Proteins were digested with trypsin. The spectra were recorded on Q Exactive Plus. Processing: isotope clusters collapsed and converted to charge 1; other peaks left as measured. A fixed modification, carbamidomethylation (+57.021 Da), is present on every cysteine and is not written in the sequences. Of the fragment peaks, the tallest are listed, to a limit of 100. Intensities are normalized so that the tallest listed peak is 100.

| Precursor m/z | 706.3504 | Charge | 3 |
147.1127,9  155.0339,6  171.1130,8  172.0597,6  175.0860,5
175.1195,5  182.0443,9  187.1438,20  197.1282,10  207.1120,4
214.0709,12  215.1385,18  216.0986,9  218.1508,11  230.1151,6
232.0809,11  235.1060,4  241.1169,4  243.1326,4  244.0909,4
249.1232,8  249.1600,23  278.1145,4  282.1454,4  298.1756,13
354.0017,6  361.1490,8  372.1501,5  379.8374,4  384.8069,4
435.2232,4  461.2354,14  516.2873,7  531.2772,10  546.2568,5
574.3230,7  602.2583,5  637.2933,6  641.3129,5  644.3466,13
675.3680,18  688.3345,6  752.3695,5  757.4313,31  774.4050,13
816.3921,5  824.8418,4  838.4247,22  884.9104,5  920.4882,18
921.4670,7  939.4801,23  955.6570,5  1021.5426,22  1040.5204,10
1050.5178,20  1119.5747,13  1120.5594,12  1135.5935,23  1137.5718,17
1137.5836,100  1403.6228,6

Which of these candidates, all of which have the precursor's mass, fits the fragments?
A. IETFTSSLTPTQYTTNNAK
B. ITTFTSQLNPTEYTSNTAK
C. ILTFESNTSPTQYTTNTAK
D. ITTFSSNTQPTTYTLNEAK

Which one? D, ITTFSSNTQPTTYTLNEAK. Matching b and y ions: 5 for A, 3 for B, 2 for C and 10 for D.

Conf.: firm, 99%
Fragment matches: 147.11 [y1], 187.14 [a2], 197.13 [b2-H2O], 207.11 [internal FS-CO], 215.14 [b2], 216.10 [internal NT], 218.15 [y2], 230.12 [internal TQ], 235.11 [internal FS], 244.09 [internal NE], 249.12 [internal TF], 298.18 [b3-H2O], 461.24 [y4], 574.32 [y5], 675.37 [y6], 838.42 [y7], 921.47 [y8-H2O], 939.48 [y8], 1040.52 [y9], 1119.57 [y10-H2O], 1120.56 [y10-NH3], 1137.58 [y10]